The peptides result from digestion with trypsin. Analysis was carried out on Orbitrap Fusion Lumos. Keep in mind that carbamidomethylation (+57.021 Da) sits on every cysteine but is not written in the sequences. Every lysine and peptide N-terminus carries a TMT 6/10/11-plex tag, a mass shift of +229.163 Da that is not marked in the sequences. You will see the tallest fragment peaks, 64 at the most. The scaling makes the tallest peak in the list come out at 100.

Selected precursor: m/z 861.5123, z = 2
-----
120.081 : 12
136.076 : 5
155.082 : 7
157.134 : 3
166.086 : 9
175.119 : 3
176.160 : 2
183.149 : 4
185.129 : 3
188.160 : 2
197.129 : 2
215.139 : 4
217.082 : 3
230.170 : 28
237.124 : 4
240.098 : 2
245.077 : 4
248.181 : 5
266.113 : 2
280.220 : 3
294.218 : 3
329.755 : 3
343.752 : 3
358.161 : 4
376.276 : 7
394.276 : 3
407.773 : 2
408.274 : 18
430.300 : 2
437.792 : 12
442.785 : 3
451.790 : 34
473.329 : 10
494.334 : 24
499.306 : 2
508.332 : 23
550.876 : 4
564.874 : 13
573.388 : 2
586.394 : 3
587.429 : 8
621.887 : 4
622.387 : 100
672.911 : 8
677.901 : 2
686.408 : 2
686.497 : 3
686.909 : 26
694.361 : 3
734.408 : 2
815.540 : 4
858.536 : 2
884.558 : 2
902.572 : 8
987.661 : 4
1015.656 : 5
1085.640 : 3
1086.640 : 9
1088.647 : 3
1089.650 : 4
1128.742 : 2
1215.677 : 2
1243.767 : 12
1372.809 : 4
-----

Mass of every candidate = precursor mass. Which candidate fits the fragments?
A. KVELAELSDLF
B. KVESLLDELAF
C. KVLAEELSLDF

Answer: B

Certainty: 99%
What each peak is: 120.08 (imm. F), 157.13 (int. LA-CO), 166.09 (y1), 185.13 (int. LA), 217.08 (int. ES), 230.17 (intact tag), 237.12 (y2), 245.08 (int. DE), 358.16 (int. LDE), 508.33 (b5++), 564.87 (b6++), 587.43 (b1), 622.39 (b7++), 677.90 (b8-H2O++), 686.50 (b2), 686.91 (b8++), 815.54 (b3), 884.56 (b4-H2O), 902.57 (b4), 987.66 (a5), 1015.66 (b5), 1128.74 (b6), 1243.77 (b7), 1372.81 (b8)